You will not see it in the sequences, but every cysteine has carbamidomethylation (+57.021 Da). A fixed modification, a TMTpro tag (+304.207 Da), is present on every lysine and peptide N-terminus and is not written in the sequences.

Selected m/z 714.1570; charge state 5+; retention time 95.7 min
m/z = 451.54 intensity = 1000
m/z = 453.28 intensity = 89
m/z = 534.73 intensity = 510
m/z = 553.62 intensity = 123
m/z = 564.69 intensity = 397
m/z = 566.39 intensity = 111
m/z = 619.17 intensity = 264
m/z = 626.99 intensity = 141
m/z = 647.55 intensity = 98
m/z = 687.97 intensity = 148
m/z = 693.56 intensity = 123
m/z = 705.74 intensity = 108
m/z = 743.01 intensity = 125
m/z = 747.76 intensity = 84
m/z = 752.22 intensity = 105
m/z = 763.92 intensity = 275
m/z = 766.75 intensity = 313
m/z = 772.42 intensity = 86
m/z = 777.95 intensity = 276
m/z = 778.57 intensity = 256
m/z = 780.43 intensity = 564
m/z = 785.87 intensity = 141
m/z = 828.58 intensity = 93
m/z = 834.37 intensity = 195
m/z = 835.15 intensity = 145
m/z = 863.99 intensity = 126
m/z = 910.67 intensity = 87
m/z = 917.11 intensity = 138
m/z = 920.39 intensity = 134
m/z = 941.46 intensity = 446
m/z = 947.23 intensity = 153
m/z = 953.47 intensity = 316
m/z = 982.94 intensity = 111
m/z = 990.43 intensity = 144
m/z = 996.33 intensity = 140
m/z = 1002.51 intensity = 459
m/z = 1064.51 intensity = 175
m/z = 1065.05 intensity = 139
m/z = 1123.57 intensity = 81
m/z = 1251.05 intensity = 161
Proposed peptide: TQLGDCSGIGDPTHYGYSTGQPCVFIK (very high)
Mods: only the fixed ones; Molecular formula: C144[13C]14H242N36[15N]4O49S2; Theoretical neutral mass: 3565.7467 Da; Share of listed intensity explained: 29%; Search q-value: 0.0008; Protein match: Sodium/potassium-transporting ATPase subunit beta-2 (Atp1b2, P14231); Species: Mus musculus; Stretches of unproven order: T1-L3, G4-D5, C6-G8, I9-G16, Y17-Q21, P22-F25
Annotated peaks:
y1	451.54
y2	564.69
y22^3	917.11
b3	647.55
b8	1123.57
b16^2	982.94
b21^2	1251.05
b2 or y6^2	534.73

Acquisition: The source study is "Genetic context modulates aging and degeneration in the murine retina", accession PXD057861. Organism(s): Mus musculus. Conditions of this sample: material: retina; mixed conditions: nine mouse strains at 4, 12 and 18 months, both sexes, plus pooled carrier channel. enzyme=trypsin. Recorded with CID fragmentation (instrument: Orbitrap Eclipse). Fragment masses are of low resolution, good to about 0.5 m/z.